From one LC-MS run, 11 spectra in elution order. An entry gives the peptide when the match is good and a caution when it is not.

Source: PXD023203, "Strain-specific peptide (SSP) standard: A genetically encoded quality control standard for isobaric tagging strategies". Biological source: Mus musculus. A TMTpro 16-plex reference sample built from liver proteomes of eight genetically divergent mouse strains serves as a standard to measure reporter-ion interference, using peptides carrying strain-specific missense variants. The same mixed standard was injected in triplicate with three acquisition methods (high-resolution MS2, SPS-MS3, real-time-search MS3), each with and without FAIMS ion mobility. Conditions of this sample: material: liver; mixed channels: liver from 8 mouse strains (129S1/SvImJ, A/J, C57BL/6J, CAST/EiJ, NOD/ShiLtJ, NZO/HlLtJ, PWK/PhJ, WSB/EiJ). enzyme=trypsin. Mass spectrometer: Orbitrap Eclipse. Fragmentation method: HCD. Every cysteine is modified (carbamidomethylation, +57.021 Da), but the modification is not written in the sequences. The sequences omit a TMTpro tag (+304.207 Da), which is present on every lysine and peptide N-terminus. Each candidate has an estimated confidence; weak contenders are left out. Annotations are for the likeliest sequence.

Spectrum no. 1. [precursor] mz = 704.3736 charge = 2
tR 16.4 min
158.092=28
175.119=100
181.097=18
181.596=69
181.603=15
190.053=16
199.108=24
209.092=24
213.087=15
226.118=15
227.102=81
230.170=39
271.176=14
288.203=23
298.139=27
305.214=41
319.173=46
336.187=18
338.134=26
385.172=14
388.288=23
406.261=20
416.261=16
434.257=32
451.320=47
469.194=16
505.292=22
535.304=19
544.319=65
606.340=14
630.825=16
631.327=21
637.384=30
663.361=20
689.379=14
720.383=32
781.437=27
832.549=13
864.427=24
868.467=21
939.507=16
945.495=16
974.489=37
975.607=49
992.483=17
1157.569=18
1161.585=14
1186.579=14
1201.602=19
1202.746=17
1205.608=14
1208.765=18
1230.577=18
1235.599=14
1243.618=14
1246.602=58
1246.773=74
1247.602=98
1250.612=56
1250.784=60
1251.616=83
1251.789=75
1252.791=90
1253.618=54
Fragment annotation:
175.119 y(1)
288.203 y(2)
416.261 y(3)
544.319 y(4)
974.489 y(8)
434.257 b(1)
505.292 b(2)
606.340 b(3)
864.427 b(5)
992.483 b(6)
158.092 y(1)-NH3
271.176 y(2)-NH3
406.261 a(1)
305.214 tag ion
Best match: EATT(+27.99)EQQLR
Assignment confidence: moderate, 65%

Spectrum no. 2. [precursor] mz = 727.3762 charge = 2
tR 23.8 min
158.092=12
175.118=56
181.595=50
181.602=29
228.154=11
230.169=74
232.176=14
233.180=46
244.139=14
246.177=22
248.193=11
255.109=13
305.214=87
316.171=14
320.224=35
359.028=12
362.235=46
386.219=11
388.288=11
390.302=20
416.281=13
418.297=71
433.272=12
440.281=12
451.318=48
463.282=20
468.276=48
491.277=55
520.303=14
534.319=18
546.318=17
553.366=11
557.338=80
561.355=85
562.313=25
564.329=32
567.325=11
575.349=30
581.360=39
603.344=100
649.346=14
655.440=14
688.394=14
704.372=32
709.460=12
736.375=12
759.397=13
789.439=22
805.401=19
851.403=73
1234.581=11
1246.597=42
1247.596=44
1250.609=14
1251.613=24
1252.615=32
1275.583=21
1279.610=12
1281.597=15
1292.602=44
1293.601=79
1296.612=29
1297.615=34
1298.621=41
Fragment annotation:
175.118 y(1)
603.344 y(5)
805.401 y(7)
362.235 b(1)
520.303 b(3)
649.346 b(4)
736.375 b(5)
851.403 b(6)
158.092 y(1)-NH3
305.214 tag ion
Best match: GGTESDLTVS(+27.99)R
Assignment confidence: low, 45%
Other possibilities: GGTESDLT(+27.99)VSR - low, 40%
Organism: Mus musculus

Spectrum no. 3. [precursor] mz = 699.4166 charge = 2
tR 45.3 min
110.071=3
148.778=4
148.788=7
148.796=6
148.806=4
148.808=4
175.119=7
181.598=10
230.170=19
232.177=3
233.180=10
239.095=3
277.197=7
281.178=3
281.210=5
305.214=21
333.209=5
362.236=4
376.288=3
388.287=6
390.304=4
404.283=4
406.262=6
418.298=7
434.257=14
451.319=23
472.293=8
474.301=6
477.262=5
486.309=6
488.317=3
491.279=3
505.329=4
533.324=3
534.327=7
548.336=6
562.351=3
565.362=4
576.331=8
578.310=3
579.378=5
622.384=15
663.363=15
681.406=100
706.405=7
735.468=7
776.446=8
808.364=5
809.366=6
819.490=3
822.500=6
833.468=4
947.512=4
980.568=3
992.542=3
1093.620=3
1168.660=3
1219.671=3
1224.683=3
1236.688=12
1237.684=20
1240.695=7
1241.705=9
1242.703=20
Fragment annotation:
451.319 y(1)
565.362 y(2)
622.384 y(3)
735.468 y(4)
822.500 y(5)
362.236 b(1)
477.262 b(2)
576.331 b(3)
663.363 b(4)
776.446 b(5)
833.468 b(6)
947.512 b(7)
548.336 a(3)
305.214 tag ion
Best match: GS(+27.99)VSLGNK
Assignment confidence: high, 90%
Mass error: +1.1 ppm
Intensity explained: 25%
Organism: Mus musculus

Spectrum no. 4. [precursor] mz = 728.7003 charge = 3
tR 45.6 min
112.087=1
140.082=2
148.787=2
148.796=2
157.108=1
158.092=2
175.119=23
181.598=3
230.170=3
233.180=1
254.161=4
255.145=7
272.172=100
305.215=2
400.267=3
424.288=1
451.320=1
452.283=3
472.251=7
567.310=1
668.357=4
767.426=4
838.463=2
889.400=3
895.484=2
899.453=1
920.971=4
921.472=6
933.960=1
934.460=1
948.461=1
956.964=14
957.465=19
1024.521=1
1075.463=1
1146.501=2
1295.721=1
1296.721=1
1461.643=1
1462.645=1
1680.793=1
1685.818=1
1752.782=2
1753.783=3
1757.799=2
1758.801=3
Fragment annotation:
175.119 y(1)
272.172 y(2)
452.283 b(1)
567.310 b(2)
668.357 b(3)
767.426 b(4)
838.463 b(5)
895.484 b(6)
1024.521 b(7)
899.453 b(15)²⁺
956.964 b(16)²⁺
157.108 y(1)-H2O
158.092 y(1)-NH3
254.161 y(2)-H2O
255.145 y(2)-NH3
424.288 a(1)
472.251 internal DTVR
112.087 R-NH3 immonium
305.215 tag ion
957.465 b(16)²⁺ iso1
Best match: FS(+27.99)TVAGESGSADTVRDPR
Assignment confidence: high, 85%
Mass error: +0.5 ppm
Intensity explained: 80%

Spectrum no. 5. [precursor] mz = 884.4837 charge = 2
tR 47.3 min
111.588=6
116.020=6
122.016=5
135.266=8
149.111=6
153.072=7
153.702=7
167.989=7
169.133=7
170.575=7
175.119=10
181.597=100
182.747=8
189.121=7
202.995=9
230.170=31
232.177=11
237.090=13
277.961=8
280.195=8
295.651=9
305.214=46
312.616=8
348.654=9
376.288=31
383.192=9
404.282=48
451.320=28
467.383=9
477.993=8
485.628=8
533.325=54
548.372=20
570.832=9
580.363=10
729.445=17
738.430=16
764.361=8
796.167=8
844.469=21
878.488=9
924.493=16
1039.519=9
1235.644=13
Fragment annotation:
451.320 y(1)
580.363 y(2)
738.430 y(4)
924.493 y(6)
1039.519 y(7)
1235.644 y(9)
404.282 b(1)
533.325 b(2)
729.445 b(4)
844.469 b(5)
376.288 a(1)
383.192 internal PVDA
305.214 tag ion
Best match: VEPVDAS(+27.99)GTEK
Assignment confidence: high, 85%
Mass error: -1.1 ppm
Intensity explained: 46%
Organism: Mus musculus

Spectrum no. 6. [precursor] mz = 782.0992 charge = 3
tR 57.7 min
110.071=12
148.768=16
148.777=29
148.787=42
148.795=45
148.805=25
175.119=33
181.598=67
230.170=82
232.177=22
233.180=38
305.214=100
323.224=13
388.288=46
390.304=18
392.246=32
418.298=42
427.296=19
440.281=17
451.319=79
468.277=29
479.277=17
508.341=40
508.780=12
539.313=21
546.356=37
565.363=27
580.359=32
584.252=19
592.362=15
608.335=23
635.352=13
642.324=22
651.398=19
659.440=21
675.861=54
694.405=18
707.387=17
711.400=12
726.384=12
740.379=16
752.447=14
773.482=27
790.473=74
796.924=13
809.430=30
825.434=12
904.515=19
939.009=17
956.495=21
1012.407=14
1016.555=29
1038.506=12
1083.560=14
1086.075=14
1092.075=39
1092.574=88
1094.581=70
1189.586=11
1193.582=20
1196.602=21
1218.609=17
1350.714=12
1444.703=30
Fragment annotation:
451.319 y(1)
580.359 y(2)
651.398 y(3)
752.447 y(4)
1016.555 y(6)
508.780 y(6)²⁺
1218.609 y(8)
1444.703 y(10)
939.009 y(11)²⁺
468.277 b(1)
740.379 b(7)²⁺
796.924 b(8)²⁺
440.281 a(1)
305.214 tag ion
Best match: YKPESDELTAEK + a sodium ion in place of a proton (+21.982 Da) (site open)
Assignment confidence: high, 90%
Organism: Mus musculus

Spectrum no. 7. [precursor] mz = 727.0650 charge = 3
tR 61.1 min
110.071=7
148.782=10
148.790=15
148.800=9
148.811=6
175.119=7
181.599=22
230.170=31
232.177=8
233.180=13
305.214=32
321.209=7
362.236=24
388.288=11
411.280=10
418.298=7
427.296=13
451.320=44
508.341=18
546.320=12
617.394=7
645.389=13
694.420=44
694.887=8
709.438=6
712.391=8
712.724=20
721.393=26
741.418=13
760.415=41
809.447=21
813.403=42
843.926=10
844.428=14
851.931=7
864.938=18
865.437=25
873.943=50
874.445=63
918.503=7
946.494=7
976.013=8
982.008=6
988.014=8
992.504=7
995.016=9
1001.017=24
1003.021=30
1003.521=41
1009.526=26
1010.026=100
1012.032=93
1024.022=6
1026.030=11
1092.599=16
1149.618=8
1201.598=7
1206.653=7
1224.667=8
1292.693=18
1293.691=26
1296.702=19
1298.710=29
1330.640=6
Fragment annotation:
451.320 y(1)
411.280 y(4)²⁺
362.236 b(1)
813.403 b(5)
864.938 b(13)²⁺
843.926 y(12)-H2O²⁺
844.428 y(12)-NH3²⁺
721.393 precursor-NH3³⁺
305.214 tag ion
865.437 b(13)²⁺ iso1
Best match: GLNSDSVTEETLRK + a sodium ion in place of a proton (+21.982 Da) (site open)
Assignment confidence: very low, 30%

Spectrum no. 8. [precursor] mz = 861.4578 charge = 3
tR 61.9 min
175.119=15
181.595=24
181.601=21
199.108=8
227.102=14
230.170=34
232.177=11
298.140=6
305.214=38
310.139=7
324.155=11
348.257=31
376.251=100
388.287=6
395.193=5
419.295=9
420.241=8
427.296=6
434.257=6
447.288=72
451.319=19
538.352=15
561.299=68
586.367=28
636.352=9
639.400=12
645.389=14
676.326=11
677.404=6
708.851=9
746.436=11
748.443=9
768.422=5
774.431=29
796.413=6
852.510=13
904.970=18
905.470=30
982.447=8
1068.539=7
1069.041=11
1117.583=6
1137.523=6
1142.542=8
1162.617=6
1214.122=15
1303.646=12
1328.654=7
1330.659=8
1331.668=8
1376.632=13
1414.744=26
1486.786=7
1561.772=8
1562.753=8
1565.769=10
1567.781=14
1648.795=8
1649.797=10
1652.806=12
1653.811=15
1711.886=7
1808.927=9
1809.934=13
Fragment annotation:
451.319 y(1)
538.352 y(2)
639.400 y(3)
852.510 y(6)
1414.744 y(12)
1711.886 y(15)
1808.927 y(16)
904.970 y(16)²⁺
1068.539 y(19)²⁺
376.251 b(1)
447.288 b(2)
645.389 b(4)
774.431 b(5)
348.257 a(1)
419.295 a(2)
746.436 a(5)
298.140 internal PEA
324.155 internal EPP
395.193 internal PPEA
305.214 tag ion
905.470 y(16)²⁺ iso1
1069.041 y(19)²⁺ iso1
1809.934 y(16) iso1
Best match: AAPTEPPEAPEATAAGGVTSK and a sodium ion in place of a proton (+21.982 Da), position not fixed by the fragments
Assignment confidence: high, 90%
Organism: Mus musculus

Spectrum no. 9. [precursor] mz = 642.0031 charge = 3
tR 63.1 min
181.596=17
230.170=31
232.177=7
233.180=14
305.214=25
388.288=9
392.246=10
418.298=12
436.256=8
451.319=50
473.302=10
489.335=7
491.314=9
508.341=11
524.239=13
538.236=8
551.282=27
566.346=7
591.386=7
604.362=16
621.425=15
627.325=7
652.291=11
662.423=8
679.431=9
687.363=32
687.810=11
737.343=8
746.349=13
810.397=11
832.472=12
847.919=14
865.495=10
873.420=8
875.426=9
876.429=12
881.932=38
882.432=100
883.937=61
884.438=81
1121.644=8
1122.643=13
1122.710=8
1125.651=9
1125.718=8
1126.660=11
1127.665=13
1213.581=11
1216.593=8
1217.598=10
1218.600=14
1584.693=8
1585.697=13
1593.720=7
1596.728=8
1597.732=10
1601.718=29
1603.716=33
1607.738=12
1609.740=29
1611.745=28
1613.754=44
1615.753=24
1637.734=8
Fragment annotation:
451.319 y(1)
621.425 y(3)
687.363 y(10)²⁺
436.256 b(1)
551.282 b(2)
810.397 b(5)
305.214 tag ion
Best match: MDSTANEVEAVK, carrying a sodium ion in place of a proton (+21.982 Da) at an undetermined site
Assignment confidence: low, 40%

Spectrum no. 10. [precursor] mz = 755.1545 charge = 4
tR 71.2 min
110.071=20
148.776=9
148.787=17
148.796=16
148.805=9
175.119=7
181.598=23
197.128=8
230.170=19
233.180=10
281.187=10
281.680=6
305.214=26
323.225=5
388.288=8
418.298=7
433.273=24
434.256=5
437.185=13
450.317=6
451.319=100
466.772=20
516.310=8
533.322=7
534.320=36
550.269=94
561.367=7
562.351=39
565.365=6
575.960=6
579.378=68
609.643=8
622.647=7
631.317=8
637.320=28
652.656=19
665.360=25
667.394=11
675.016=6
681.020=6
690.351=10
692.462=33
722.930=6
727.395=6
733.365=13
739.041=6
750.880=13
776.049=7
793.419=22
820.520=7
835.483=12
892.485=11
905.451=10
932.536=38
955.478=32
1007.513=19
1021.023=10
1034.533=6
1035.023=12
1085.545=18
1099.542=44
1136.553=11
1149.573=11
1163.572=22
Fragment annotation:
451.319 y(1)
579.378 y(2)
692.462 y(3)
820.520 y(4)
433.273 b(1)
534.320 b(2)
665.360 b(3)
793.419 b(4)
892.485 b(5)
1007.513 b(6)
1136.553 b(7)
750.880 b(10)²⁺
575.960 b(12)³⁺
609.643 b(13)³⁺
652.656 b(14)³⁺
1035.023 b(15)²⁺
690.351 b(15)³⁺
1099.542 b(16)²⁺
733.365 b(16)³⁺
1163.572 b(17)²⁺
776.049 b(17)³⁺
561.367 y(2)-H2O
562.351 y(2)-NH3
281.680 y(2)-NH3²⁺
932.536 y(5)-NH3
466.772 y(5)-NH3²⁺
516.310 b(2)-H2O
905.451 b(13)-NH3²⁺
110.071 H immonium
305.214 tag ion
Best match: QTMQVDEHARPQTT(+27.99)LEQLQK
Assignment confidence: low, 45%
Other possibilities: QTMQVDEHARPQT(+27.99)TLEQLQK - low, 45%
Organism: Mus musculus

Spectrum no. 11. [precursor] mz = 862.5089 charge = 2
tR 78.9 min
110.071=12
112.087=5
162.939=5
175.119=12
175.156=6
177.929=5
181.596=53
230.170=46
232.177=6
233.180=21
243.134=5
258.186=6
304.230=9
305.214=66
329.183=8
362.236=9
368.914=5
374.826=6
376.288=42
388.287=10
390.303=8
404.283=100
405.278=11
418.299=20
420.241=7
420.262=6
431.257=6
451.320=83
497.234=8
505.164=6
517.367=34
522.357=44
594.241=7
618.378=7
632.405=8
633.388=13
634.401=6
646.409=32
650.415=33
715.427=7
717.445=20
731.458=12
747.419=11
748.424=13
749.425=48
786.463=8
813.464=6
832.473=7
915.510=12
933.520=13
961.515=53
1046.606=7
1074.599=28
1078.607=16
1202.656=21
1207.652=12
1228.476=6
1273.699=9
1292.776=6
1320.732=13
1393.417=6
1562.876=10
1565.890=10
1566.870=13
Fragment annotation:
451.320 y(1)
522.357 y(2)
650.415 y(3)
1078.607 y(7)
1207.652 y(8)
1320.732 y(9)
404.283 b(1)
517.367 b(2)
646.409 b(3)
717.445 b(4)
832.473 b(5)
961.515 b(6)
1074.599 b(7)
1202.656 b(8)
1273.699 b(9)
632.405 y(3)-H2O
633.388 y(3)-NH3
376.288 a(1)
933.520 a(6)
1046.606 a(7)
243.134 internal IE
305.214 tag ion
Best match: VIEAS(+27.99)EIQAK
Assignment confidence: moderate, 80%